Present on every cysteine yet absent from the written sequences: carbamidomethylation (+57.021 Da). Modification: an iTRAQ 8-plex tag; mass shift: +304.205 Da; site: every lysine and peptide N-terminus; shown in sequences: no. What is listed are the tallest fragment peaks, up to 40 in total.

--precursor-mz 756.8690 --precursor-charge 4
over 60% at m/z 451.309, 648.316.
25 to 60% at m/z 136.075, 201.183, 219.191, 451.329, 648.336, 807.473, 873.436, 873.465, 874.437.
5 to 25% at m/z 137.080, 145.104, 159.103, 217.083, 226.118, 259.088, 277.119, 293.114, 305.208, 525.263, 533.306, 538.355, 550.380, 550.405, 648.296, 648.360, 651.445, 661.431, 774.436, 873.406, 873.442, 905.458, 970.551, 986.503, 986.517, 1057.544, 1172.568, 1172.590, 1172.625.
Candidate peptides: {"NNDPQLADYIESEFLYEQVK selected as M+1": "probable, 85%"}
Mods: only the fixed ones | Monoisotopic mass: 3022.5385 Da | Cleavages seen: 10 of 19 | Order not fixed by the main ion series: N1-N2, P4-Q5, Y9-L15, E17-Q18
Ion assignments: y1 = 451.309 | y2 = 550.380 | y4 = 807.473 | y5 = 970.551 | b2 = 533.306 | b3 = 648.316 | b5 = 873.436 | b6 = 986.517 | b7 = 1057.544 | b8 = 1172.590 | y3-NH3 = 661.431 | int(PQLAD) = 525.263 | imm. Y = 136.075 | intact tag = 305.208 | imm. Y iso1 = 137.080 | b5 iso1 = 874.437

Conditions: This sample is of Arachis hypogaea origin. Recorded for this sample: run type: fraction series; material: shell; extract: high-pH reversed-phase peptide fraction; itraq channels: mixed treatment conditions. The protease used was trypsin. What were the spectra measured on? TripleTOF 5600.